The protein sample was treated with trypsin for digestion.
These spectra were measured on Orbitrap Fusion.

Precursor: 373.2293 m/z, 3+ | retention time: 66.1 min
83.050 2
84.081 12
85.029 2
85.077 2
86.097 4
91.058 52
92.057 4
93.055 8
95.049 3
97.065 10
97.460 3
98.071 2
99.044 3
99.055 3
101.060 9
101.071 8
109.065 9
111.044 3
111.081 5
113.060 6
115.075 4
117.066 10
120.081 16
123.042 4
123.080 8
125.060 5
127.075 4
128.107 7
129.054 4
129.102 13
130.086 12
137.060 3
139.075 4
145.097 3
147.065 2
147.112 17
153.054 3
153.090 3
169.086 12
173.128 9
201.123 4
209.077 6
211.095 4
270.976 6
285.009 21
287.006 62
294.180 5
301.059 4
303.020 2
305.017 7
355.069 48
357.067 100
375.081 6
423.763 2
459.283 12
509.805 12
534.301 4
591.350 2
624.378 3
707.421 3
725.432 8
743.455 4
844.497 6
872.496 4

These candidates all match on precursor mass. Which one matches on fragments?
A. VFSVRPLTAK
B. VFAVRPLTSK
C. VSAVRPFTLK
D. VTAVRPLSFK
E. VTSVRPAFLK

Answer: D
Matched b and y ion counts: 2 for A, 2 for B, 2 for C, 8 for D and 4 for E.

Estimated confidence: near certain, 99%
Peak annotations: 147.112 -> y1, 294.180 -> y2, 591.350 -> y5, 423.763 -> y7(2+), 459.283 -> y8(2+), 509.805 -> y9(2+), 201.123 -> b2, 624.378 -> b6, 129.102 -> y1-18, 130.086 -> y1-17, 173.128 -> a2, 84.081 -> imm K-17, 86.097 -> imm L/I, 120.081 -> imm F